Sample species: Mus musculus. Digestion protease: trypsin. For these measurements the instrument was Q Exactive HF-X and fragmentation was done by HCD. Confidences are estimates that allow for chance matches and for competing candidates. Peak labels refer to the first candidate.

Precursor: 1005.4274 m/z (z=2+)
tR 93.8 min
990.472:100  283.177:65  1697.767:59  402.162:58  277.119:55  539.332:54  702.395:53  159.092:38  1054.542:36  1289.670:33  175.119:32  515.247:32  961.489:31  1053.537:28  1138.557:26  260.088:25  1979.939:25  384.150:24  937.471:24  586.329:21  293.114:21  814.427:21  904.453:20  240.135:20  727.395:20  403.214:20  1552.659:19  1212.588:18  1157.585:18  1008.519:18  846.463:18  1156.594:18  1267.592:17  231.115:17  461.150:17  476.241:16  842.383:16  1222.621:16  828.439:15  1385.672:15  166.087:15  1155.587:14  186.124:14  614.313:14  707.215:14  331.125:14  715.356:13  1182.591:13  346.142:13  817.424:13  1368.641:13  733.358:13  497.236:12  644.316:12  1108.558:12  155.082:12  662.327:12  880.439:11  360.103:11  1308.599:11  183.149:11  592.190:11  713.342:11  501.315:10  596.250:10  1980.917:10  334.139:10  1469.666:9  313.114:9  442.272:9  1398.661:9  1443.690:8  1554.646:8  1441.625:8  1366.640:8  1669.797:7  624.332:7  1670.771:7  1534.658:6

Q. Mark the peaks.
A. immonium W = 159.092, y1 = 166.087, b2-H2O = 240.135, y2-H2O = 277.119, b4 = 476.241, b5-H2O = 644.316, b5 = 662.327, b6-H2O = 715.356, b6 = 733.358, b7-H2O = 828.439, b7 = 846.463, b8 = 961.489, b11 = 1308.599, b13-H2O = 1534.658, b13 = 1552.659

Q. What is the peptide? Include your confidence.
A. EKFAWAIDMTDEDYEF (99%)

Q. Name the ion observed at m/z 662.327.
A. m/z 662.327 is assigned as b5, that is, the first 5 residues (EKFAW), charge 1+.

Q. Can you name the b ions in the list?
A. b4, b5, b6, b7, b8, b11 and b13.

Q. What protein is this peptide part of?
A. DNA topoisomerase 1 (Top1, Q04750), residues 752 to 767; the same sequence is also encoded elsewhere (other genes: 1).